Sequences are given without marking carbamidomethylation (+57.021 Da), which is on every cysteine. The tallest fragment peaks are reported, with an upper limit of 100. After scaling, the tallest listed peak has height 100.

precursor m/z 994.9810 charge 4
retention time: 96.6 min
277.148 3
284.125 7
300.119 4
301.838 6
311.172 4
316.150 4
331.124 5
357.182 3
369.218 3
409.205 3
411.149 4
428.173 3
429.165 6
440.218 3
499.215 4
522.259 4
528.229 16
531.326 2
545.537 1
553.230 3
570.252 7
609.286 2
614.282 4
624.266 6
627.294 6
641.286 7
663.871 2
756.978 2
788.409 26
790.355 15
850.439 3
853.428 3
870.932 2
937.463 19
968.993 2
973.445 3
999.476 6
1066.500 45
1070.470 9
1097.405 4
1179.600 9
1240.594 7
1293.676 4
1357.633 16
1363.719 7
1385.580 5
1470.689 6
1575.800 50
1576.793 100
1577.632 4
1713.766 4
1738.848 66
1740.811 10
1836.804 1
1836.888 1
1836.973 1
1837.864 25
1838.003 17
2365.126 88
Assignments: y4 at 531.326; y7 +GFD at 850.439; y8 +S at 937.463; y9 +E at 1066.500; y10 +I at 1179.600; y12 +AL at 1363.719; y14 +PD at 1575.800; y14^2+ at 788.409; y15 +Y at 1738.848; y17^2+ +VV at 968.993; y21 at 2365.126; b3 +SEN at 331.124; b4 +P at 428.173; b5 +A at 499.215; b6 +A at 570.252; b7 +A at 641.286; b11 at 1070.470; b14 +LSD at 1385.580; b4-17 at 411.149; b6-17 at 553.230; b7-17 at 624.266; PDA internal at 284.125; PDS internal at 300.119; PAAA internal at 311.172; LSD internal at 316.150; PDSEV internal at 528.229; PDSEVV internal at 627.294
Top candidate: SENPAAAEGGWLSDINPDSEVVYPDALIESGFDEVKR [0.90]
Molecular formula: C174H262N44O63
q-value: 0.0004
Source protein: glutamine--tRNA ligase (SMACR_03036, A0A8S8ZTZ8)
Position in protein: 558-594
Species: Sordaria macrospora
Observed mass: 3975.895 Da
Stretches of unproven order: S1-N3, E8-W11, L12-D14, I15-N16, P17-E20, P24-D25, A26-L27, G31-D33, E34-R37

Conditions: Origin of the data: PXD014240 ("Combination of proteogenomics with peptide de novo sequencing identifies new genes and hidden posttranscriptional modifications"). Sample origin: Sordaria macrospora. Conditions of this sample: strain: R19027 (wild type); genotype: wild type; genome: PRJNA391581; material: mycelium; time: 7 days; medium: BMM liquid medium; method: trypsin digestion, pH 8. Protease used: trypsin.